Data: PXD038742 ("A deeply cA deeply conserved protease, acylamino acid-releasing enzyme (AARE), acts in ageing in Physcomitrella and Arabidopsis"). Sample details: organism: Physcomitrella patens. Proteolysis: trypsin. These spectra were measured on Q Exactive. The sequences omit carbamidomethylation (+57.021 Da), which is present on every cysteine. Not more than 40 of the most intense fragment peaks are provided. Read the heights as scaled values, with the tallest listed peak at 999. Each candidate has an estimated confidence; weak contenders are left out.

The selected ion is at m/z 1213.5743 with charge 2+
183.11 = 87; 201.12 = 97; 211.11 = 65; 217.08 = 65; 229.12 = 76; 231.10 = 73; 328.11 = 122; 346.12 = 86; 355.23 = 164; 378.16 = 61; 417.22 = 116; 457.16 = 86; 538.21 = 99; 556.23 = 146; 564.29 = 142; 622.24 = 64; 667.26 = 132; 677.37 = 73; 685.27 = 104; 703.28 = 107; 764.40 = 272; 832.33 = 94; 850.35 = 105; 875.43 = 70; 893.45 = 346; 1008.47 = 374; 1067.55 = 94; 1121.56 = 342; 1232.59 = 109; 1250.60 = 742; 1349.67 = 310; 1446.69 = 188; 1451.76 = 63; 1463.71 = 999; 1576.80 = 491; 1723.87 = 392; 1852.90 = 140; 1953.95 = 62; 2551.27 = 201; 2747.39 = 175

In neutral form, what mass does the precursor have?
Multiplying (m/z − 1.00728) by 2 gives a neutral mass of 2425.134 Da.

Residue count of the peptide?
20 amino acid residues.

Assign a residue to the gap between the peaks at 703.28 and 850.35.
Gap 147.07: phenylalanine (F), residue mass 147.07.

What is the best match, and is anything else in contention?
EVEDTEFINVEIDESLFNRQ
Confidence in the match: 99%

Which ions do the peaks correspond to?
a2 201.12
b2-H2O 211.11
int DT 217.08
b2 229.12
int TE 231.10
int EDT-H2O 328.11
int EDT 346.12
int TEF 378.16
y3 417.22
b5-H2O 556.23
y4 564.29
y5 677.37
b6-H2O 685.27
b6 703.28
y6 764.40
b7-H2O 832.33
b7 850.35
y7-H2O 875.43
y7 893.45
y8 1008.47
y9 1121.56
y10-H2O 1232.59
y10 1250.60
y11 1349.67
y12-NH3 1446.69
y12 1463.71
y13 1576.80
y14 1723.87
y15 1852.90
y16 1953.95